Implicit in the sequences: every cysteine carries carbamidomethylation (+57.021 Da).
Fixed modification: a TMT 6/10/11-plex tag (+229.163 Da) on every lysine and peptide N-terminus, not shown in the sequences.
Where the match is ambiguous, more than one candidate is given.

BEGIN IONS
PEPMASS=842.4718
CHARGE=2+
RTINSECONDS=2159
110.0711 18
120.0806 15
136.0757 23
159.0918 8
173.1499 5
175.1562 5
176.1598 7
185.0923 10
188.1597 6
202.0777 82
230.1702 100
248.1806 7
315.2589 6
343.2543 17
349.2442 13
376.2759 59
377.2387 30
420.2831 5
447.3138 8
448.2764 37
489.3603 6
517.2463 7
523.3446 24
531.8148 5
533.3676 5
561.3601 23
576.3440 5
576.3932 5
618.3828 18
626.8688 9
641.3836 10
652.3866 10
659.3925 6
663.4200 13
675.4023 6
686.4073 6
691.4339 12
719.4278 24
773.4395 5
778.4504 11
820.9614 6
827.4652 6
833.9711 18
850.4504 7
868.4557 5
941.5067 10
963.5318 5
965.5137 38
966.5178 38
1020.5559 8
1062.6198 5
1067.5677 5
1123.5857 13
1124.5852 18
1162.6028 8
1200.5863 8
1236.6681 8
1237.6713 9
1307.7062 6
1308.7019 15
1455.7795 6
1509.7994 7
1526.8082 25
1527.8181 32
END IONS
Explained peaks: 376.2759 y1, 523.3446 y2, 652.3866 y3, 868.4557 y5, 965.5137 y6, 1123.5857 y8, 1236.6681 y9, 1307.7062 y10, 377.2387 b1, 448.2764 b2, 561.3601 b3, 618.3828 b4, 719.4278 b5, 850.4504 y5-H2O, 349.2442 a1, 420.2831 a2, 533.3676 a3, 691.4339 a5, 120.0806 imm F, 230.1702 cleaved tag, 966.5178 y6 isotope, 1237.6713 y9 isotope
Ranking: {"FALGTPSEEFK": "very high, 99%"}
Cleavages seen: 9 of 10
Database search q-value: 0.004
From protein: Aminopeptidase P family protein (EU348_03315, A0A411DIP1)
Order not fixed by the main ion series: S7-E8

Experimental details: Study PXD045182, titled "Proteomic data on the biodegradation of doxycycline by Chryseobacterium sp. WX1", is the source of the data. The sample material stems from Chryseobacterium sp. P567. Cleavage enzyme: trypsin. The instrument was Orbitrap Exploris 480, and the fragmentation method was HCD.